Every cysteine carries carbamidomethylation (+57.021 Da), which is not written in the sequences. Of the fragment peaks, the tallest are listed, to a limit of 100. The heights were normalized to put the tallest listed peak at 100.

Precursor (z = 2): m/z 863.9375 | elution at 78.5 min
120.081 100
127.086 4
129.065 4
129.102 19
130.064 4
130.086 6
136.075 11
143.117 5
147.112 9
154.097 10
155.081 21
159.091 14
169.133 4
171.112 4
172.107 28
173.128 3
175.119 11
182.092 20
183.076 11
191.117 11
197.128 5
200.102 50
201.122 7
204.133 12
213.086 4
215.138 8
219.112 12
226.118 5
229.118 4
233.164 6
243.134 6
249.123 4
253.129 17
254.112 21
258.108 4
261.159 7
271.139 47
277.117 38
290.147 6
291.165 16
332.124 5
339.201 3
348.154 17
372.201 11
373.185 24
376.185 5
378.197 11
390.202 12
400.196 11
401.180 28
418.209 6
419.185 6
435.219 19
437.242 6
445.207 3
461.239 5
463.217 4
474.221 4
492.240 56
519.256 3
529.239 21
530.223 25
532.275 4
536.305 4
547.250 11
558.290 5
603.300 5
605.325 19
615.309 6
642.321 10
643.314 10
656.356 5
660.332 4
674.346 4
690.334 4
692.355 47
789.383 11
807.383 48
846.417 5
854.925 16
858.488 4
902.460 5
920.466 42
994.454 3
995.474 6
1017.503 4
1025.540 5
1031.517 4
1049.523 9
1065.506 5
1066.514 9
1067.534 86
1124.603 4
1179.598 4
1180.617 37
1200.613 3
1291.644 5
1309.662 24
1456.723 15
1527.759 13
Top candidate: QAAFEIFLDSLGGSSGK (99%)
Modified residues: none | Chemical formula: C77H119N19O26 | Monoisotopic mass: 1725.8574 Da | Mass error: +1.8 ppm | Matched intensity: 80% | Bond coverage: 15 of 16
Identified fragments: 120.081 is imm. F; 129.102 is y1-H2O; 130.086 is y1-NH3; 143.117 is int. LG-CO; 147.112 is y1; 171.112 is int. LG; 172.107 is a2; 173.128 is int. SL-CO; 182.092 is b2-H2O; 183.076 is b2-NH3; 191.117 is int. AF-CO; 200.102 is b2; 201.122 is int. SL; 204.133 is y2; 215.138 is int. EI-CO; 219.112 is int. AF; 229.118 is int. LD; 233.164 is int. IF-CO; 243.134 is int. EI; 249.123 is int. FE-CO; 253.129 is b3-H2O; 254.112 is b3-NH3; 261.159 is int. IF; 271.139 is b3; 277.117 is int. FE; 290.147 is int. AAF; 291.165 is y3; 348.154 is int. AFE; 376.185 is int. FLD; 378.197 is y4; 390.202 is int. FEI; 400.196 is b4-H2O; 401.180 is b4-NH3; 418.209 is b4; 435.219 is y5; 461.239 is int. AFEI; 463.217 is int. FLDS; 492.240 is y6; 519.256 is a5; 529.239 is b5-H2O; 530.223 is b5-NH3; 547.250 is b5; 605.325 is y7; 642.321 is b6-H2O; 660.332 is b6; 674.346 is y8-H2O; 692.355 is y8; 807.383 is y9; 854.925 is precursor-H2O++; 920.466 is y10; 1017.503 is b9-H2O; 1049.523 is y11-H2O; 1067.534 is y11; 1180.617 is y12; 1291.644 is y13-H2O; 1309.662 is y13; 1456.723 is y14; 1527.759 is y15

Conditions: Sample species: Phaeodactylum tricornutum. Recorded for this sample: material: cells. Digest: trypsin. Data acquired on Q Exactive Plus.